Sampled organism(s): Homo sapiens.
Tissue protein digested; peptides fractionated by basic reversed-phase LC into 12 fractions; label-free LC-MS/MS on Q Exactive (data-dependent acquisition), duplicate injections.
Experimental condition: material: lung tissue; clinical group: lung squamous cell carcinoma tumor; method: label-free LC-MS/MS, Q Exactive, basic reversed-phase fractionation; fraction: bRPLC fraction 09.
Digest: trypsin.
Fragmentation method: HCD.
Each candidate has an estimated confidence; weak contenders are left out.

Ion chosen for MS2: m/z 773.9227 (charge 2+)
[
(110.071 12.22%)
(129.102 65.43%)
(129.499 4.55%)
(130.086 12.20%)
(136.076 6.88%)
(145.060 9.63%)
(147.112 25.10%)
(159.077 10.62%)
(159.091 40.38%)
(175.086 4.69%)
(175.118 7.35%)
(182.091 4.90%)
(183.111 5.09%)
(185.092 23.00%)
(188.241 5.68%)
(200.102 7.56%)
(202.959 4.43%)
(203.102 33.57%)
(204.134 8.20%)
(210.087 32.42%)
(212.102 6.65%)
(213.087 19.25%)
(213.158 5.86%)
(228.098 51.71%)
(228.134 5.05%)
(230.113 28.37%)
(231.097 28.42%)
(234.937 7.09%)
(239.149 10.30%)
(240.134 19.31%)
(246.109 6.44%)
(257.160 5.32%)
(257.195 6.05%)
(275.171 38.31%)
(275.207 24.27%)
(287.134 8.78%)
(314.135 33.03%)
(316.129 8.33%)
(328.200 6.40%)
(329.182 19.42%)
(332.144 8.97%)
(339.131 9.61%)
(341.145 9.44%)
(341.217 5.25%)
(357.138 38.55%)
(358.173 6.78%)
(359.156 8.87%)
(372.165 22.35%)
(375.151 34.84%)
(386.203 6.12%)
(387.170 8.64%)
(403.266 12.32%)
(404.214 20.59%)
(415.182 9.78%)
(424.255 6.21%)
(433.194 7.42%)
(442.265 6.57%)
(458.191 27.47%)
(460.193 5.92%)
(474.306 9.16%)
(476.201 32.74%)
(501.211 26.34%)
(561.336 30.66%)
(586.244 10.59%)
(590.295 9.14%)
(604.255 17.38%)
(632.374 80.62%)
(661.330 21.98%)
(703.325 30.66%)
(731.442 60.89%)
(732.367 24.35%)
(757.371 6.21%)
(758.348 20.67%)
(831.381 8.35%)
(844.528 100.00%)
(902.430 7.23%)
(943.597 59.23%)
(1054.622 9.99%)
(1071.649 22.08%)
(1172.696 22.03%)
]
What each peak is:
y1-H2O: 129.102
y1-NH3: 130.086
b1: 145.060
y1: 147.112
AS internal: 159.077
AQ internal: 200.102
TE-CO internal: 203.102
TQ-H2O internal: 212.102
TE-H2O internal: 213.087
VL internal: 213.158
b2-H2O: 228.098
QV internal: 228.134
TQ internal: 230.113
TE internal: 231.097
b2: 246.109
QK internal: 257.160
y2-H2O: 257.195
y2: 275.207
SAQ internal: 287.134
TET-H2O internal: 314.135
AQK internal: 328.200
TQV internal: 329.182
TET internal: 332.144
ETQ-H2O internal: 341.145
QVL internal: 341.217
b3-H2O: 357.138
ASAQ internal: 358.173
ETQ internal: 359.156
b3: 375.151
y3: 403.266
TQVL internal: 442.265
b4-H2O: 458.191
y4: 474.306
b4: 476.201
y5: 561.336
b5-H2O: 586.244
b5: 604.255
y6: 632.374
b6: 703.325
y7: 731.442
y8: 844.528
y9: 943.597
y10-NH3: 1054.622
y10: 1071.649
y11: 1172.696
Best hit: (carb)-TTETQVLVASAQKK (confidence 99%)
PTMs: carbamylation on the N-terminus; Monoisotopic mass: 1545.8362 Da; Precursor error: -3.5 ppm; Matched intensity: 70%